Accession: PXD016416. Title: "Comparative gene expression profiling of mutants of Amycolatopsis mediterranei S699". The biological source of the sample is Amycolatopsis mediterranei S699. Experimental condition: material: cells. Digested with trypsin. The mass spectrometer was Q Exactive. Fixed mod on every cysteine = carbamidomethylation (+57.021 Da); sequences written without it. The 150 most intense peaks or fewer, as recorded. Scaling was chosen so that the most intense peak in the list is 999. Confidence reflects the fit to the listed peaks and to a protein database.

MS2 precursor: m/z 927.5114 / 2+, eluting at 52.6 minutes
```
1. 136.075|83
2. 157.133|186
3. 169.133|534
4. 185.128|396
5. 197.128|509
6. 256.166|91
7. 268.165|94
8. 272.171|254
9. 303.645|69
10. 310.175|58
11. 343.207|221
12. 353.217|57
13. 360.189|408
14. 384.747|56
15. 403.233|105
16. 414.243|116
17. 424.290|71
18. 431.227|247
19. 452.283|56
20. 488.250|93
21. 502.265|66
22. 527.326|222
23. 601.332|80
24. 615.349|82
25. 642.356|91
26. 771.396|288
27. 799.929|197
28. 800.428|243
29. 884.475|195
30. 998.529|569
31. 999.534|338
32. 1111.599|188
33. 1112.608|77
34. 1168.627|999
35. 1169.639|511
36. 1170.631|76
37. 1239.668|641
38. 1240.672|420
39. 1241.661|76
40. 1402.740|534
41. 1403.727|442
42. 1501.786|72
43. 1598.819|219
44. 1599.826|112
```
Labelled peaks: 1168.627 (y11), 1239.668 (y12), 998.529 (y9), 169.133 (int. PV-CO), 1402.740 (y13), 1169.639 (y11 iso1), 197.128 (int. PV), 1240.672 (y12 iso1), 360.189 (int. PVY), 185.128 (b2), 999.534 (y9 iso1), 771.396 (y7), 272.171 (y2), 431.227 (int. APVY), 800.428 (y15(2+) iso1), 527.326 (y5), 343.207 (y3), 799.929 (y15(2+)), 884.475 (y8), 1111.599 (y10), 157.133 (a2), 414.243 (y4), 268.165 (int. APV), 488.250 (int. PVYAG), 642.356 (y6), 256.166 (b3), 136.075 (imm Y), 615.349 (b6), 601.332 (int. PVYAGI), 1112.608 (y10 iso1), 1501.786 (y14), 424.290 (a5), 353.217 (b4), 452.283 (b5)
Interpretation: ALAPVYAGINLEDIAAPR
Estimated confidence: 0.99
Alternatives: none
Molecular formula: C84H136N22O25
Monoisotopic mass: 1853.0047 Da
Precursor error: +1.9 ppm
Explained intensity: 88%
Bonds covered: 15 of 17
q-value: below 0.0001
Protein: Malic enzyme (RAM_43745, A0A9R0UDR4)
Taxon: Amycolatopsis mediterranei
Residues the ladder does not order: A1-L2, P17-R18